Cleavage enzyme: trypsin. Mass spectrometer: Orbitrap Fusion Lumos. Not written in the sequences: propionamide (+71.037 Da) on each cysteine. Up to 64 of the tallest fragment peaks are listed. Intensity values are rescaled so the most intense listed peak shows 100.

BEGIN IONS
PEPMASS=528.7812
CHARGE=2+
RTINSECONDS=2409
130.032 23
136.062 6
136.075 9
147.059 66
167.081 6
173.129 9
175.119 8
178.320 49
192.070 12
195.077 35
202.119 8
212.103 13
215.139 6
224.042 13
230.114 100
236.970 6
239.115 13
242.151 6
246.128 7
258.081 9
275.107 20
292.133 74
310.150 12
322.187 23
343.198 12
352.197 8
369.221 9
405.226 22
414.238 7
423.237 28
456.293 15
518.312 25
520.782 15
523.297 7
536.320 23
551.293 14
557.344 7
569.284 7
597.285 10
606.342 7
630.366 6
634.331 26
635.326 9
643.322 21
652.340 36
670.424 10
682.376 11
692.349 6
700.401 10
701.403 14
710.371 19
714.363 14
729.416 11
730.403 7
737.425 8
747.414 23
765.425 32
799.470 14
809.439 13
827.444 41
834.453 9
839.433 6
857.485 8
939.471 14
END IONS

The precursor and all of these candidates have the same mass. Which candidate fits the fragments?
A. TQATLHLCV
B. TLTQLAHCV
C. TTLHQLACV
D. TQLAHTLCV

Choice D, TQLAHTLCV. Totals of matched b and y ions: 6 for A, 4 for B, 3 for C and 11 for D.

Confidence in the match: 99%
Peaks accounted for:
y2 292.133
y5 643.322
y6 714.363
y7 827.444
b2 230.114
b3 343.198
b4 414.238
b5 551.293
b6 652.340
b7 765.425
b8 939.471
y7-H2O 809.439
b2-H2O 212.103
b6-H2O 634.331
b7-H2O 747.414
a2 202.119
a5 523.297
a7 737.425
int(TL) 215.139
int(HT) 239.115
int(QL) 242.151
int(AHT) 310.150
int(LAH) 322.187
int(HTL) 352.197
int(LAHT) 423.237